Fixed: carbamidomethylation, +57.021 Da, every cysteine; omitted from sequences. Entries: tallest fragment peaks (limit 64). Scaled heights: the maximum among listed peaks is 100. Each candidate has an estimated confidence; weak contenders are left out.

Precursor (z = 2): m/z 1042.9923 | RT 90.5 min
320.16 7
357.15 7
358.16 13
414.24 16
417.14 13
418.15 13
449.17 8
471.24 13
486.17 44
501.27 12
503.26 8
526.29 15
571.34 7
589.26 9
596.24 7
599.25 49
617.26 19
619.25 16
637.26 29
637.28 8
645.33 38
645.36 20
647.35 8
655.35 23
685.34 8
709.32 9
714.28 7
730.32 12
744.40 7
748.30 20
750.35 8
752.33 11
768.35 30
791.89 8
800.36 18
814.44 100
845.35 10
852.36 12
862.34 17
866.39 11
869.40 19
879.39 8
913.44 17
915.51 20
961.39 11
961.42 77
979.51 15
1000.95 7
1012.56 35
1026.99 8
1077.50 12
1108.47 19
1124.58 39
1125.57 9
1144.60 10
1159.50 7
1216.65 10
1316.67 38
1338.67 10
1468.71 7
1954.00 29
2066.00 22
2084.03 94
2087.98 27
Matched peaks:
m/z 814.44: y9
m/z 1124.58: y11
m/z 1468.71: y14
m/z 417.14: b4
m/z 617.26: b6
m/z 748.30: b7
m/z 862.34: b8
m/z 961.42: b9
m/z 1108.47: b10
m/z 501.27: y5-NH3
m/z 486.17: b5-H2O
m/z 599.25: b6-H2O
m/z 589.26: a6
Peptide candidates:
  [Gln->pyro-Glu]-QSAM[Oxidation]SIMNVFYPAGASGLNK, probability 90%
Modified residues: cyclisation to pyroglutamate on the N-terminus and oxidation on M4; Elemental formula: C91H141N23O29S2; Calculated monoisotopic mass: 2083.9707 Da; Error: -0.3 ppm; Explained intensity: 34%; Protein match: Carboxylic ester hydrolase (ces3, A0A673Z413); Position in protein: 375-394; Observed mass: 2083.970 Da
Likely interfering peptide: EYNTFITAETGLVGSSPAAR, 2+, precursor 1042.52. Ions: y4 414.24, y7 645.33, b6 768.35, b7 869.40, y12 1144.60, y14 1316.67

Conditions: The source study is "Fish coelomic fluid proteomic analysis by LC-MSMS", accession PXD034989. Proteolysis was carried out with trypsin. Instrument = timsTOF Pro.